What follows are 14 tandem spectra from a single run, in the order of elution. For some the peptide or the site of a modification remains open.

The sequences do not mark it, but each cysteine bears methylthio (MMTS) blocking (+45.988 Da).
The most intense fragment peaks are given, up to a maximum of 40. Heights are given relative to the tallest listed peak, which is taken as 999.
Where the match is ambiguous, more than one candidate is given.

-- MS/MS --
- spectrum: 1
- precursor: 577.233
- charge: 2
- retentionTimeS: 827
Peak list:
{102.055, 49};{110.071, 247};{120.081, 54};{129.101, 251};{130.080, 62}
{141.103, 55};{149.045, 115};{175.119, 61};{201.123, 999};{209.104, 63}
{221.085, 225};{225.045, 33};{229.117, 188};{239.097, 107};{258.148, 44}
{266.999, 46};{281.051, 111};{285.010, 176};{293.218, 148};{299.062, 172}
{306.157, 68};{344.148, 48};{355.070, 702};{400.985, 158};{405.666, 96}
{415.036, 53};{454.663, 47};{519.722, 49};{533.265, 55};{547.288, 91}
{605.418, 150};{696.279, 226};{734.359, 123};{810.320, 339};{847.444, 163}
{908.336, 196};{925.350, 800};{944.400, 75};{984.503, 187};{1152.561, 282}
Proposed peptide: DLN[Deamidated]NCEDRK - 0.99
Fragment matches: 547.288 = y4 | 696.279 = y5 | 810.320 = y6 | 405.666 = y6²⁺ | 925.350 = y7 | 519.722 = y8²⁺ | 229.117 = b2 | 344.148 = b3 | 129.101 = y1-H2O | 908.336 = y7-NH3 | 454.663 = y7-NH3²⁺ | 201.123 = a2 | 102.055 = immonium E

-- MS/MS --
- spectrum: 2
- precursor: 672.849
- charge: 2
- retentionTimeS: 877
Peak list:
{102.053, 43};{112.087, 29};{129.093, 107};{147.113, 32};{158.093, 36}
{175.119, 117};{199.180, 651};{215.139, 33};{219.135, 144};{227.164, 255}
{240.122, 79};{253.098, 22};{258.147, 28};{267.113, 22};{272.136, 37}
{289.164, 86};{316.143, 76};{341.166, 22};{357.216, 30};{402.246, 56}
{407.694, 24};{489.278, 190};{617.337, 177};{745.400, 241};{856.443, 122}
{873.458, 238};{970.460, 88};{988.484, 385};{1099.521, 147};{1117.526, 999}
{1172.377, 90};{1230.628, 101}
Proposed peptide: IIEDQQQSLNR as its M+1 isotope - 0.99
Fragment matches: 175.119 = y1 | 289.164 = y2 | 402.246 = y3 | 489.278 = y4 | 617.337 = y5 | 745.400 = y6 | 873.458 = y7 | 988.484 = y8 | 1117.526 = y9 | 1230.628 = y10 | 158.093 = y1-NH3 | 272.136 = y2-NH3 | 970.460 = y8-H2O | 1099.521 = y9-H2O | 199.180 = a2 | 112.087 = immonium R-NH3

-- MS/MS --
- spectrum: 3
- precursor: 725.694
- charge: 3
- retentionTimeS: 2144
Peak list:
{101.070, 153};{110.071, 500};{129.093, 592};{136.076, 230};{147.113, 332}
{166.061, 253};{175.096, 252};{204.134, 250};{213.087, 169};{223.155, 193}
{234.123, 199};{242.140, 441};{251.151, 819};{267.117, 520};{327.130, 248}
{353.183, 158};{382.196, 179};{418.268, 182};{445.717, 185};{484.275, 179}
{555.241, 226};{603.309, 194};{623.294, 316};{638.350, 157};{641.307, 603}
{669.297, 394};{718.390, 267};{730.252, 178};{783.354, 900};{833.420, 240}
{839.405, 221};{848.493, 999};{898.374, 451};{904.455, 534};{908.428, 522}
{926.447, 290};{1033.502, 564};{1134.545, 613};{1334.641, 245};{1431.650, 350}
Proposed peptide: LHMGTTPTSLTEADYHTLGK as its M+2 isotope - 0.99
Fragment matches: 147.113 = y1 | 204.134 = y2 | 418.268 = y4 | 718.390 = y6 | 833.420 = y7 | 904.455 = y8 | 1033.502 = y9 | 1134.545 = y10 | 1334.641 = y12 | 251.151 = b2 | 382.196 = b3 | 641.307 = b6 | 839.405 = b8 | 926.447 = b9 | 623.294 = b6-H2O | 908.428 = b9-H2O | 223.155 = a2 | 110.071 = immonium H | 136.076 = immonium Y

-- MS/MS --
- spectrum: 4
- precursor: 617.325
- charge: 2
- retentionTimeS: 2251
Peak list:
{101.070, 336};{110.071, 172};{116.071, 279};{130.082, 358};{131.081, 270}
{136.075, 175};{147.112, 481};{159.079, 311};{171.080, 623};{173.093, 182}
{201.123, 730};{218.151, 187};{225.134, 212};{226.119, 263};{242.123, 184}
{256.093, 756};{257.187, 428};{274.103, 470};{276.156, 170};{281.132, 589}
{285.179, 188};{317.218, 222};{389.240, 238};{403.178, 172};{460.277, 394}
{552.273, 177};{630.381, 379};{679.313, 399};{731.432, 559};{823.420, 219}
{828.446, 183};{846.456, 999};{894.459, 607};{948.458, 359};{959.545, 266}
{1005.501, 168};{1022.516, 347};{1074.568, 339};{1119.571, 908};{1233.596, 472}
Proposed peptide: GTDLDTGIALEK as its M+1 isotope - 0.99
Fragment matches: 147.112 = y1 | 276.156 = y2 | 389.240 = y3 | 460.277 = y4 | 630.381 = y6 | 731.432 = y7 | 846.456 = y8 | 959.545 = y9 | 1074.568 = y10 | 159.079 = b2 | 274.103 = b3 | 828.446 = y8-H2O | 256.093 = b3-H2O | 131.081 = a2

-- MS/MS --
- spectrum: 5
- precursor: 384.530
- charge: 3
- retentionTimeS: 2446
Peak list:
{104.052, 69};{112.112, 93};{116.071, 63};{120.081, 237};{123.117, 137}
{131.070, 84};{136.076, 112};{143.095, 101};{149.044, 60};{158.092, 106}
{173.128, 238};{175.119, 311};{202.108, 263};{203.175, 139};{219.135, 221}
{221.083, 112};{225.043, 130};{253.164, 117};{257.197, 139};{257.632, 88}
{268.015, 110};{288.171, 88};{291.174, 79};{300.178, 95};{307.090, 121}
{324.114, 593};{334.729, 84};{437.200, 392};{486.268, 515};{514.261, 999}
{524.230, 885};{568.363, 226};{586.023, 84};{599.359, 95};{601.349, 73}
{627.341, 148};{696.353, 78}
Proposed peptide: IRDELSLCR as its M+1 isotope - 0.99
Fragment matches: 175.119 = y1 | 324.114 = y2 | 437.200 = y3 | 524.230 = y4 | 514.261 = b4 | 257.632 = b4²⁺ | 627.341 = b5 | 158.092 = y1-NH3 | 307.090 = y2-NH3 | 253.164 = b2-NH3 | 486.268 = a4

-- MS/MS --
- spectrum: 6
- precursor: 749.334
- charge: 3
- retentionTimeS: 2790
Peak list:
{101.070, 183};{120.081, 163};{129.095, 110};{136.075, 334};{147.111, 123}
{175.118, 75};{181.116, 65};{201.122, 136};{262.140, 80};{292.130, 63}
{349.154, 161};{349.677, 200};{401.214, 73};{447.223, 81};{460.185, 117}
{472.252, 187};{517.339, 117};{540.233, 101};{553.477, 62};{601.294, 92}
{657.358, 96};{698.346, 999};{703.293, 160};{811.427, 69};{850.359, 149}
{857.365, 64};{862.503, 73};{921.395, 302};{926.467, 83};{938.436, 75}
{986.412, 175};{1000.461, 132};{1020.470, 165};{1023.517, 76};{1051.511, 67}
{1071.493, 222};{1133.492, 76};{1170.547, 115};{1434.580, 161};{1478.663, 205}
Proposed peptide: KEDGTYYEFGEDIPEAPER as its M+1 isotope - 0.99
Fragment matches: 175.118 = y1 | 401.214 = y3 | 472.252 = y4 | 601.294 = y5 | 698.346 = y6 | 349.677 = y6²⁺ | 811.427 = y7 | 926.467 = y8 | 857.365 = b7 | 986.412 = b8 | 1133.492 = b9 | 1434.580 = b12 | 120.081 = immonium F | 136.075 = immonium Y

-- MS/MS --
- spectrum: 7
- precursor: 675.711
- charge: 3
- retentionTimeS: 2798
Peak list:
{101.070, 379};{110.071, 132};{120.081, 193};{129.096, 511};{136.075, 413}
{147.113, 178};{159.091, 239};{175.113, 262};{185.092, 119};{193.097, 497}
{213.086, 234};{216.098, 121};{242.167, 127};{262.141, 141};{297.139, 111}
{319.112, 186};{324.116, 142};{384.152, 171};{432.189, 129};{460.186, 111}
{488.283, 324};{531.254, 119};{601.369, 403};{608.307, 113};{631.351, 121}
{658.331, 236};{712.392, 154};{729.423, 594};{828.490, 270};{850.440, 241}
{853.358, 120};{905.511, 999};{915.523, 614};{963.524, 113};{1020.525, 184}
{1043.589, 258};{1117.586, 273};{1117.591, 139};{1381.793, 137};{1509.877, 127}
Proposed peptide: EGSQLKPQIQSVQLAIER as its M+1 isotope - 0.90
Fragment matches: 488.283 = y4 | 601.369 = y5 | 729.423 = y6 | 828.490 = y7 | 915.523 = y8 | 1043.589 = y9 | 1381.793 = y12 | 1509.877 = y13 | 712.392 = b13²⁺ | 384.152 = b4-H2O | 850.440 = b8-H2O | 963.524 = b9-H2O | 101.070 = immonium Q

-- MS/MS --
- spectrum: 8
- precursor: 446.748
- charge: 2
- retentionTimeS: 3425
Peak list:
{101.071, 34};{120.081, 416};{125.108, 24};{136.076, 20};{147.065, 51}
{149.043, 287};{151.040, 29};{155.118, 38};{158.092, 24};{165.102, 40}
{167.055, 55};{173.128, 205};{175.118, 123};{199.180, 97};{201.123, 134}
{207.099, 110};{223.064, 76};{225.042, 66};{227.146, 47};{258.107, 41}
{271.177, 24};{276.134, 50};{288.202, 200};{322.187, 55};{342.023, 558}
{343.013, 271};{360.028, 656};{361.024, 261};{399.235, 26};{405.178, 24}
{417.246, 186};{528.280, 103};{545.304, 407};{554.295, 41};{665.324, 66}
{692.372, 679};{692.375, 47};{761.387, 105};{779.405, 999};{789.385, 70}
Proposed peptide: LSFQEIR - 0.99
Fragment matches: 175.118 = y1 | 288.202 = y2 | 417.246 = y3 | 545.304 = y4 | 692.372 = y5 | 779.405 = y6 | 201.123 = b2 | 158.092 = y1-NH3 | 271.177 = y2-NH3 | 399.235 = y3-H2O | 528.280 = y4-NH3 | 761.387 = y6-H2O | 173.128 = a2 | 258.107 = int. QE | 276.134 = int. FQ | 405.178 = int. FQE | 101.071 = immonium Q | 120.081 = immonium F

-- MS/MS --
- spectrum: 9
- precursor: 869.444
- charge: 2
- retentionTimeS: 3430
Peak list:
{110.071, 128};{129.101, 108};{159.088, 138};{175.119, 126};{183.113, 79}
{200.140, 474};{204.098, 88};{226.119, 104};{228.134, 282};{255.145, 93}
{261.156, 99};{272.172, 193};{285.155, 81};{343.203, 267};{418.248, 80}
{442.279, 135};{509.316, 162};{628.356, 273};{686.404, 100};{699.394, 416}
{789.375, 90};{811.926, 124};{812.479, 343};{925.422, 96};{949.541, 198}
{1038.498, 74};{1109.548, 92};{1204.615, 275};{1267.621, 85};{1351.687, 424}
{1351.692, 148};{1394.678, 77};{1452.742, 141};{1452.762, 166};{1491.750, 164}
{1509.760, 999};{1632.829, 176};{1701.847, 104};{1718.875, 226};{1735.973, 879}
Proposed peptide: DIGTFD[Dehydrated]GTHLAWVAPR - 0.50; DIGTFDGT[Dehydrated]HLAWVAPR - 0.40
The doubt is over which residue is modified.
Fragment matches (top candidate): 175.119 = y1 | 272.172 = y2 | 442.279 = y4 | 628.356 = y5 | 699.394 = y6 | 812.479 = y7 | 949.541 = y8 | 1204.615 = y11 | 1351.692 = y12 | 1452.742 = y13 | 1509.760 = y14 | 811.926 = y15²⁺ | 255.145 = y2-NH3 | 1491.750 = y14-H2O | 110.071 = immonium H

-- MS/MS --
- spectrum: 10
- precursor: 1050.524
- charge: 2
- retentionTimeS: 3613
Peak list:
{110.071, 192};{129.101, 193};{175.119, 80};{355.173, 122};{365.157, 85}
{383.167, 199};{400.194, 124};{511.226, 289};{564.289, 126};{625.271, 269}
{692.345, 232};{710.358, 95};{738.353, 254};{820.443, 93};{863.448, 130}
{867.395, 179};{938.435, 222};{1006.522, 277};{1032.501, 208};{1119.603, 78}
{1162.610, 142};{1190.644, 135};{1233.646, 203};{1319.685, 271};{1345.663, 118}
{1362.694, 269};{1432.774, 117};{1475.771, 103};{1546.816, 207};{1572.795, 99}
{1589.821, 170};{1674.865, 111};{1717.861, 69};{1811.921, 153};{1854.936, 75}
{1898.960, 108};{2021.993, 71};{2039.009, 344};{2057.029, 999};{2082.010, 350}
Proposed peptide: SASHQNIEAIWK[Carbamyl]QFQNR - 0.75
Fragment matches: 175.119 = y1 | 564.289 = y4 | 692.345 = y5 | 863.448 = y6 | 1162.610 = y8 | 1233.646 = y9 | 1362.694 = y10 | 1475.771 = y11 | 1589.821 = y12 | 1717.861 = y13 | 1854.936 = y14 | 383.167 = b4 | 511.226 = b5 | 625.271 = b6 | 738.353 = b7 | 867.395 = b8 | 938.435 = b9 | 400.194 = y3-NH3 | 1032.501 = y7-NH3 | 1345.663 = y10-NH3 | 1572.795 = y12-NH3 | 365.157 = b4-H2O | 355.173 = a4 | 710.358 = a7 | 110.071 = immonium H

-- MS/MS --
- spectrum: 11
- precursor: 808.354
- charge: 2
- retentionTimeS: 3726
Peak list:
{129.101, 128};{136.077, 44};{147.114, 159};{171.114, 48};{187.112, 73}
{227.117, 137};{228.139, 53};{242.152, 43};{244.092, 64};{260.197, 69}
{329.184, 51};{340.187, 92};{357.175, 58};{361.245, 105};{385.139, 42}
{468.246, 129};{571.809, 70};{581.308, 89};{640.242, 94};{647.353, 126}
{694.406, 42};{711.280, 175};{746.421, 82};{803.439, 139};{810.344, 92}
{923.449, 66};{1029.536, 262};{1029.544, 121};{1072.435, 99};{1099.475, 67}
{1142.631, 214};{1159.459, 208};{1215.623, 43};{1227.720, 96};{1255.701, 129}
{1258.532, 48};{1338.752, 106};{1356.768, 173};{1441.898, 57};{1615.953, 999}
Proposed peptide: LGGEVSCLVAGTDCAK as its M+1 isotope - 0.99
Fragment matches: 147.114 = y1 | 640.242 = y6 | 711.280 = y7 | 810.344 = y8 | 923.449 = y9 | 1072.435 = y10 | 1159.459 = y11 | 1258.532 = y12 | 171.114 = b2 | 357.175 = b4 | 129.101 = y1-H2O | 329.184 = a4 | 244.092 = int. GGE

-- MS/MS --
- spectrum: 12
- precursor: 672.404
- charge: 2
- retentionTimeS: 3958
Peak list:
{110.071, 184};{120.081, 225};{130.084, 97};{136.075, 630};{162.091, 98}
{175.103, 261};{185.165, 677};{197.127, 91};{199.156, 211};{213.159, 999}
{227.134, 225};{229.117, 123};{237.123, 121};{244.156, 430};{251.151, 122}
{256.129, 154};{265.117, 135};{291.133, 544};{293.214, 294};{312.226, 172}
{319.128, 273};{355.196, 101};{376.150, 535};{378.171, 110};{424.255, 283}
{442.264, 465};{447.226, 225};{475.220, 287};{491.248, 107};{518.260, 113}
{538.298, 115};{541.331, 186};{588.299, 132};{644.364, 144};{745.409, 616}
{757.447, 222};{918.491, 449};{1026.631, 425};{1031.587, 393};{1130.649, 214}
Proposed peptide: VLVLDYVVPTPK as its M+1 isotope - 0.90
Fragment matches: 442.264 = y4 | 541.331 = y5 | 918.491 = y8 | 1031.587 = y9 | 1130.649 = y10 | 213.159 = b2 | 312.226 = b3 | 130.084 = y1-NH3 | 424.255 = y4-H2O | 185.165 = a2 | 197.127 = int. VP | 229.117 = int. LD | 491.248 = int. VLDY | 136.075 = immonium Y

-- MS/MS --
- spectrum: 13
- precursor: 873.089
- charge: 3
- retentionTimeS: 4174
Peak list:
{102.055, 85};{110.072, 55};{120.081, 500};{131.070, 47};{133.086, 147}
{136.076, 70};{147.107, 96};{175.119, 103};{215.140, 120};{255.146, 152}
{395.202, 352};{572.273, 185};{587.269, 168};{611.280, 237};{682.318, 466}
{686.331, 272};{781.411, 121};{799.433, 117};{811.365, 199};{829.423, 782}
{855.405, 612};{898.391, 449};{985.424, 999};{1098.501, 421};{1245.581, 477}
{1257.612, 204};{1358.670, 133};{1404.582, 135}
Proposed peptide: LTENEVLSNQELFLSSEATDYGR as its M+2 isotope - 0.98
Fragment matches: 175.119 = y1 | 395.202 = y3 | 611.280 = y5 | 682.318 = y6 | 811.365 = y7 | 898.391 = y8 | 985.424 = y9 | 1098.501 = y10 | 1245.581 = y11 | 1358.670 = y12 | 215.140 = b2 | 587.269 = b5 | 686.331 = b6 | 799.433 = b7 | 1257.612 = b11 | 781.411 = b7-H2O | 102.055 = immonium E | 120.081 = immonium F | 136.076 = immonium Y

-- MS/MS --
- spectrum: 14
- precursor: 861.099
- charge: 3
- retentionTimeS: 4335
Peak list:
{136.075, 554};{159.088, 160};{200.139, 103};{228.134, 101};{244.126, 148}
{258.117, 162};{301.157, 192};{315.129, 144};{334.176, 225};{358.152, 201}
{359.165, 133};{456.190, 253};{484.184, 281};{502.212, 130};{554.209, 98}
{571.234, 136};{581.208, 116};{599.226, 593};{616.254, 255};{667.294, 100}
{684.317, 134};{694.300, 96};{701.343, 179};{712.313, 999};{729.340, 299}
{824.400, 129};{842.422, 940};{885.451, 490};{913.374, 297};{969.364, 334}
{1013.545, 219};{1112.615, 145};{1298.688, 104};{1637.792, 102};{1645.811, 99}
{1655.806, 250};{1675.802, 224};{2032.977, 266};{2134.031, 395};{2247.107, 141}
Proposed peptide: LGYLTSEQFDQWVKPQDMLGPK as its M+1 isotope - 0.90
Fragment matches: 885.451 = y8 | 1013.545 = y9 | 1112.615 = y10 | 1298.688 = y11 | 2032.977 = y17 | 2134.031 = y18 | 2247.107 = y19 | 334.176 = b3 | 136.075 = immonium Y

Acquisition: The sample was sourced from Acipenser baerii. Egg proteins extracted in urea/CHAPS lysis buffer; FASP digestion with TCEP/MMTS and trypsin; Evosep One 88 min gradient on C18 AQ column; Orbitrap Exploris 480 data-dependent acquisition, top 40, HCD NCE 30%. Digestion of the proteins employed trypsin. Spectrometer: Orbitrap Exploris 480.